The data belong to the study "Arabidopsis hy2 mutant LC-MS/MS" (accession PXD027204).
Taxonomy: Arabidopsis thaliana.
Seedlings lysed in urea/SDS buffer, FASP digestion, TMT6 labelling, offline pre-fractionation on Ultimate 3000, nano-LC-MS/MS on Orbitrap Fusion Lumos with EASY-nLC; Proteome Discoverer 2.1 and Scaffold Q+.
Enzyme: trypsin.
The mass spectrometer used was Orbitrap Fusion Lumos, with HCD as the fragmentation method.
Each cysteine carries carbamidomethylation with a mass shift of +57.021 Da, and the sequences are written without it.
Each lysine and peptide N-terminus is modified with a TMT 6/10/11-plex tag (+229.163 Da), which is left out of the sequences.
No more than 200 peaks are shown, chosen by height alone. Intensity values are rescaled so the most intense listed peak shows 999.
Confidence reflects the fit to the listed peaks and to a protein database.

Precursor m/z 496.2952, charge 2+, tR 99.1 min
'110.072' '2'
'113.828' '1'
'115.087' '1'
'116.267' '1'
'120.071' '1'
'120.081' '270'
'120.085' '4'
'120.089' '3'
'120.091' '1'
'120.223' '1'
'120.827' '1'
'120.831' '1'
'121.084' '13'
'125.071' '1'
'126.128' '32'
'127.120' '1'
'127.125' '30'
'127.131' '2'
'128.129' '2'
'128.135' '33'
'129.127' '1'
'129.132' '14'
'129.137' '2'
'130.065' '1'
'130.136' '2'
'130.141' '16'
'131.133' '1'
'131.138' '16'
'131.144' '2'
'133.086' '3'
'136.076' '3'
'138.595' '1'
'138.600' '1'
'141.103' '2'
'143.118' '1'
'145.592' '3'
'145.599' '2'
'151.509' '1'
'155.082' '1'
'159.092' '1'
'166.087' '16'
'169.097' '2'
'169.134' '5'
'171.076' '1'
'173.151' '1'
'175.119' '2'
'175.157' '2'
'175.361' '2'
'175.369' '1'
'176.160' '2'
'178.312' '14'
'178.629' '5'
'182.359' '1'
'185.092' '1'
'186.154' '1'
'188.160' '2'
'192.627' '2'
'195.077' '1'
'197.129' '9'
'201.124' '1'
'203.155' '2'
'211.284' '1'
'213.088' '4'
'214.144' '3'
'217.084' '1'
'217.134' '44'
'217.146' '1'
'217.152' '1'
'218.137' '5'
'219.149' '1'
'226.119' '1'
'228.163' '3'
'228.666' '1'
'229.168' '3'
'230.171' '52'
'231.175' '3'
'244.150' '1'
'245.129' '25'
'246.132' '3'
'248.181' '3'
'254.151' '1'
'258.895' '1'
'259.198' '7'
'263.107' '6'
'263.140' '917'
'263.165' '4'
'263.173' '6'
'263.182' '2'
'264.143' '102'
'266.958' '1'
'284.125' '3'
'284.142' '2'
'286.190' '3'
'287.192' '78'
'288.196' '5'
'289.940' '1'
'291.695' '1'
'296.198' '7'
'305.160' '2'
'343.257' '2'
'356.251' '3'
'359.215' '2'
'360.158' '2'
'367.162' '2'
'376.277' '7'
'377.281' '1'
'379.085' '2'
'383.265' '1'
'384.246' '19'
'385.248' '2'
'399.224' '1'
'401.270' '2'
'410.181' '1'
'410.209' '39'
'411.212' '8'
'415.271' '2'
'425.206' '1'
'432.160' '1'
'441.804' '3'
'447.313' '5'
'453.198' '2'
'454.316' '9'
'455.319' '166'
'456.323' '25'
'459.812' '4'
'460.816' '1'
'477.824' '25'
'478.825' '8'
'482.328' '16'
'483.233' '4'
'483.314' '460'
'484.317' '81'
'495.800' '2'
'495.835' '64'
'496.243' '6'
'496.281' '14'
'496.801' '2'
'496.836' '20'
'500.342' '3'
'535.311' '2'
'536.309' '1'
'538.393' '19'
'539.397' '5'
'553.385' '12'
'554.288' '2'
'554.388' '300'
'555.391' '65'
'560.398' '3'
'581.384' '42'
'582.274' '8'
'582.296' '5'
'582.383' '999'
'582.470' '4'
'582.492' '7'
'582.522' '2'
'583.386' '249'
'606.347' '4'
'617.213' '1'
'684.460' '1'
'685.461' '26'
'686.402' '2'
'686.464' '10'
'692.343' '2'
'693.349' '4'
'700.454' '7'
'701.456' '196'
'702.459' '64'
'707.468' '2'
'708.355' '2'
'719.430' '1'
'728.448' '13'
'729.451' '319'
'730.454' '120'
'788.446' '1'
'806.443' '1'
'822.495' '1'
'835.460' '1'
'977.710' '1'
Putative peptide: GPVVFPF (prob. 99%)
Calculated mass: 990.5741 Da; Precursor mass error: +1.7 ppm; Matched intensity: 82%; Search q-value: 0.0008; Neutral mass: 990.576 Da; Termini: one end was not made by the enzyme; Order taken from the database: none
Fragment ions: 120.08 Imm-F, 126.13 tag reporter, 127.12 tag reporter, 127.13 tag reporter, 127.13 tag reporter, 128.13 tag reporter, 128.14 tag reporter, 129.13 tag reporter, 129.13 tag reporter, 129.14 tag reporter, 130.14 tag reporter, 130.14 tag reporter, 131.13 tag reporter, 131.14 tag reporter, 131.14 tag reporter, 166.09 y1, 169.13 int. PV-28, 197.13 int. PV, 230.17 intact tag, 231.18 intact tag+i, 245.13 y2-18, 246.13 y2-18+i, 259.20 a1, 263.14 y2, 287.19 b1, 288.20 b1+i, 296.20 int. PVV, 356.25 a2, 384.25 b2, 385.25 b2+i, 410.21 y3, 411.21 y3+i, 455.32 a3, 456.32 a3+i, 483.31 b3, 484.32 b3+i, 554.39 a4, 555.39 a4+i, 582.38 b4, 701.46 a5, 702.46 a5+i, 729.45 b5, 730.45 b5+i